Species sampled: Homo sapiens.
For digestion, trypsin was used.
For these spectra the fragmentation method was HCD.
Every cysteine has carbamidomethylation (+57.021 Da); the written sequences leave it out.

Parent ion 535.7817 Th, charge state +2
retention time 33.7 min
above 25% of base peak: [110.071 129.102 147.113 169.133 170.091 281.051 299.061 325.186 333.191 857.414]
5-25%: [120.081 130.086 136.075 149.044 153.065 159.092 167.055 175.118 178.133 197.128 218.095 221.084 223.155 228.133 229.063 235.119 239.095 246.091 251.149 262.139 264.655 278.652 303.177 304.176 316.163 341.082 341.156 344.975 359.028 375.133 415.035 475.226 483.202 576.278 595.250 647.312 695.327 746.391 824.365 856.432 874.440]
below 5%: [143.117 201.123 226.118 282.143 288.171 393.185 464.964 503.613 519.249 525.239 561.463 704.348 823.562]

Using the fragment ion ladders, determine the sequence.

Taking the precursor at m/z 535.7817 with its charge of 2+, we get a neutral mass of 1069.549 Da.

From a start of water plus a proton (19.018), the y ions read from the C-terminal end:
y1 147.113: +128.095 = K
y2 333.191: +186.078 = W
y4 519.249: +186.058 = possibly A + D, or E + G (order not shown)
y5 576.278: +57.029 = G
y6 647.312: +71.034 = A
y8 874.440: +227.128 = possibly A + R, or L/I + N, or Q + V (order not shown)
Spacing between the final y ion and MH+: 196.12 = possibly P + V (order not shown)

In the b series, reading runs from the N-terminus and begins at a proton (1.007):
b2 197.128: +196.121 = possibly P + V (order not shown)
b3 325.186: +128.058 = Q

Joining the ladders at b 325.186 and y 647.312: 99.07 = V

Together the steps give <gap 196.121>QVAG<gap 186.058>WK, with each open stretch written as its mass.

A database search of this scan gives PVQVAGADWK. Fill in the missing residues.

196.121: PV, 196.121 by calculation
186.058: AD, 186.064 by calculation
Peptide mass: 1069.556 Da (calculated).

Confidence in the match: very strong
Fragment matches:
ion	m/z
a2	169.133
y2	333.191
y1-H2O	129.102
b3	325.186
y8-NH3	857.414
y1	147.113
b2	197.128
y6	647.312
y1-NH3	130.086
y5	576.278
y2-NH3	316.163
y8	874.440
imm. W	159.092
int. VAG	228.133
y8-H2O	856.432
y4	519.249